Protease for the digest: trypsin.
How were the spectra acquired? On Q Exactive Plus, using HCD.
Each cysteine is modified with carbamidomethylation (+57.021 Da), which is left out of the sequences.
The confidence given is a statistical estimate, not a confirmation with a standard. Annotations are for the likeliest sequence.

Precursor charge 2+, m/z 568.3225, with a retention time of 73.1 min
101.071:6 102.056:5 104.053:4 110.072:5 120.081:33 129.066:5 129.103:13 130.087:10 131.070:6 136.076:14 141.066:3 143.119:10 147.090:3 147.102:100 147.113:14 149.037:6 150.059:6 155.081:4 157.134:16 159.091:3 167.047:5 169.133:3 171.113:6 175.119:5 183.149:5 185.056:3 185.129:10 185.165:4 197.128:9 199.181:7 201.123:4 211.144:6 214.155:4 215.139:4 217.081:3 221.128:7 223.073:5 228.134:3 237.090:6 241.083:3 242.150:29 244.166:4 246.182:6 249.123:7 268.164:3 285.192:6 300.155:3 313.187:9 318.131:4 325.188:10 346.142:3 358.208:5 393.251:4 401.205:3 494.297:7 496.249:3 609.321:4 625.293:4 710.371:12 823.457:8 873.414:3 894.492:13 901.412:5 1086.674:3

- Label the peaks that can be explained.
  147.113 y_1; 609.321 y_5; 710.371 y_6; 823.457 y_7; 894.492 y_8; 242.150 b_2; 313.187 b_3; 129.103 y_1-H2O; 130.087 y_1-NH3; 214.155 a_2; 285.192 a_3; 101.071 imm(Q); 102.056 imm(E); 136.076 imm(Y)

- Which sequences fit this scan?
  LQALTIYEGK
Estimated probability: 99%

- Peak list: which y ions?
  y1, y5, y6, y7 and y8.